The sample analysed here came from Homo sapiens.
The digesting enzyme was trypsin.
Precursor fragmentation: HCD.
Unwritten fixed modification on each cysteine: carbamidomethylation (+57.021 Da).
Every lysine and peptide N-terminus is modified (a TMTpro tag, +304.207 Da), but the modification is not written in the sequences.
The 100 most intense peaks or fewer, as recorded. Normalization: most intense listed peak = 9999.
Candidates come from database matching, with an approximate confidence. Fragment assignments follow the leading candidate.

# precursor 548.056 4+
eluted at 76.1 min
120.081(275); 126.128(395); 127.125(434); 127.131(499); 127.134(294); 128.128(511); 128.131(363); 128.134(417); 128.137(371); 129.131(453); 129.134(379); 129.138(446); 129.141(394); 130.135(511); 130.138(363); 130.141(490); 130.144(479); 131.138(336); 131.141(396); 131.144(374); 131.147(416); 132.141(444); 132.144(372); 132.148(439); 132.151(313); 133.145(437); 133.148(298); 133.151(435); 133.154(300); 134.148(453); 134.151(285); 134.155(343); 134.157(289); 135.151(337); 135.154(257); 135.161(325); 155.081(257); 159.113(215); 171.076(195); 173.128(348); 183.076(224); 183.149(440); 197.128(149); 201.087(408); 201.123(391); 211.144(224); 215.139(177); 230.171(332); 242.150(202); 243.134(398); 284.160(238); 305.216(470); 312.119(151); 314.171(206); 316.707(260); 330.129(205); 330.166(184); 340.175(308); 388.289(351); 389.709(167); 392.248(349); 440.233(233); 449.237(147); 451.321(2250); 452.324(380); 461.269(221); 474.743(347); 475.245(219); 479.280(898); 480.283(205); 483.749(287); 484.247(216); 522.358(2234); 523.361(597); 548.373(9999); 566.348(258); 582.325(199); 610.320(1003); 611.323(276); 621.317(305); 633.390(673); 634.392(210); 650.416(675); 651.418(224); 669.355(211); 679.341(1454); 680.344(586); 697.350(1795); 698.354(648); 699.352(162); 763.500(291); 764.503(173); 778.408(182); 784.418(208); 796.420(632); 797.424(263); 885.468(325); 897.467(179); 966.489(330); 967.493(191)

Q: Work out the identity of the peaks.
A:
451.321: y1
522.358: y2
650.416: y3
763.500: y4
392.248: b1
479.280: b2
610.320: b3
697.350: b4
796.420: b5
897.467: b6
633.390: y3-NH3
461.269: b2-H2O
679.341: b4-H2O
778.408: b5-H2O
966.489: b7-H2O
582.325: a3
669.355: a4
173.128: int(VT-CO)
183.076: int(EA-H2O)
201.087: int(EA)
201.123: int(VT)
215.139: int(LE-CO)
242.150: int(LQ)
243.134: int(LE)
312.119: int(EAE-H2O)
314.171: int(LEA)
330.129: int(EAE)
330.166: int(SLE)
305.216: intact tag
126.128: reporter ion
127.125: reporter ion
127.131: reporter ion
127.134: reporter ion
128.128: reporter ion
128.131: reporter ion
128.134: reporter ion
128.137: reporter ion
129.131: reporter ion
129.134: reporter ion
129.138: reporter ion
129.141: reporter ion
130.135: reporter ion
130.138: reporter ion
130.141: reporter ion
130.144: reporter ion
131.138: reporter ion
131.141: reporter ion
131.144: reporter ion
131.147: reporter ion
132.141: reporter ion
132.144: reporter ion
132.148: reporter ion
132.151: reporter ion
133.145: reporter ion
133.148: reporter ion
133.151: reporter ion
133.154: reporter ion
134.148: reporter ion
134.151: reporter ion
134.155: reporter ion
134.157: reporter ion
135.151: reporter ion
135.154: reporter ion
135.161: reporter ion
452.324: y1 M+1
480.283: b2 M+1
523.361: y2 M+1
611.323: b3 M+1
634.392: y3-NH3 M+1
651.418: y3 M+1
680.344: b4-H2O M+1
698.354: b4 M+1
699.352: b4 M+2
764.503: y4 M+1
797.424: b5 M+1
967.493: b7-H2O M+1

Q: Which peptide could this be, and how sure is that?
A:
* SSMSVTSLEAELQAK (prob. 0.99)

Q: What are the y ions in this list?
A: y1, y2, y3 and y4.

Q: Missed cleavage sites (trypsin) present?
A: None.